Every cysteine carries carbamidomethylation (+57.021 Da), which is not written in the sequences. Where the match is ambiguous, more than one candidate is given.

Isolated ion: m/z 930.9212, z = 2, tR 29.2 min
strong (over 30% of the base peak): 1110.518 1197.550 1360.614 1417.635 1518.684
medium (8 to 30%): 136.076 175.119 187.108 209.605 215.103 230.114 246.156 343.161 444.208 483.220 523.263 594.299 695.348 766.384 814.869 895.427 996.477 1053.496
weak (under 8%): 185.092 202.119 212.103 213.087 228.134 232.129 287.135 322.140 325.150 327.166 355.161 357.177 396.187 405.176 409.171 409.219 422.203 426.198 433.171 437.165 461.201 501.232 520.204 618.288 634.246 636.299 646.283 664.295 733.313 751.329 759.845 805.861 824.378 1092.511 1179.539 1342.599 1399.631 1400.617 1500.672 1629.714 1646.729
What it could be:
- DVQTGYSGGTEATANYAR (confidence 99%)
Calculated monoisotopic mass: 1859.8286 Da
Intensity explained: 90%
Cleavages seen: 16 of 17
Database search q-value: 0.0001
Taxon: Synechocystis sp.
Order not fixed by the main ion series: D1-V2
What each peak is: imm(Y) at 136.076 | y1 at 175.119 | a2 at 187.108 | int. QT-CO at 202.119 | int. QT-H2O at 212.103 | b2 at 215.103 | int. VQ at 228.134 | int. QT at 230.114 | y2 at 246.156 | int. QTG at 287.135 | int. TGY at 322.140 | b3-H2O at 325.150 | b3 at 343.161 | int. TGYS at 409.171 | y3 at 409.219 | b4-H2O at 426.198 | b4 at 444.208 | b5-H2O at 483.220 | b5 at 501.232 | y4 at 523.263 | y5 at 594.299 | a6 at 636.299 | b6-H2O at 646.283 | b6 at 664.295 | y6 at 695.348 | b7-H2O at 733.313 | b7 at 751.329 | y15²⁺ at 759.845 | y7 at 766.384 | y16-H2O²⁺ at 814.869 | y8 at 895.427 | y9 at 996.477 | y10 at 1053.496 | y11-H2O at 1092.511 | y11 at 1110.518 | y12-H2O at 1179.539 | y12 at 1197.550 | y13-H2O at 1342.599 | y13 at 1360.614 | y14-H2O at 1399.631 | y14-NH3 at 1400.617 | y14 at 1417.635 | y15-H2O at 1500.672 | y15 at 1518.684 | y16-NH3 at 1629.714 | y16 at 1646.729

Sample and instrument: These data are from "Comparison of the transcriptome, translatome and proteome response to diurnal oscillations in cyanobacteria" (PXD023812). The sample material stems from Synechocystis sp. PCC 6803 substr. GT-I. Recorded for this sample: strain: PCC 6803 substrain GT-I; material: cells; medium: BG-11; setting: turbidostat photobioreactor, artificial day-night light regime, 7% CO2. Digested with trypsin. How were the spectra acquired? On Q Exactive HF, using HCD.